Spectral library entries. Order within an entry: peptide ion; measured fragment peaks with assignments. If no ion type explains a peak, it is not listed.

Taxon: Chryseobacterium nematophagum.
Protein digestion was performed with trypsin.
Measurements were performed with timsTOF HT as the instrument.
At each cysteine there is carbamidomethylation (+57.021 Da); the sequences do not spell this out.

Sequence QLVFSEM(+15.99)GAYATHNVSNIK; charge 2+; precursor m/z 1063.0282
341.217  1.6 b3, 461.269  1.7 y4
560.338  1.6 y5, 674.383  1.8 y6
811.435  2.1 y7, 833.380  1.0 b7-H2O
912.494  1.1 y8, 983.536  1.1 y9
1146.593  3.7 y10, 1274.641  1.6 y12
1784.841  5.7 y16, 1883.918  2.1 y17
1978.954  2.1 b18, 1996.968  1.4 y18
2125.041  100.0 prec
Confidence: firm, 99%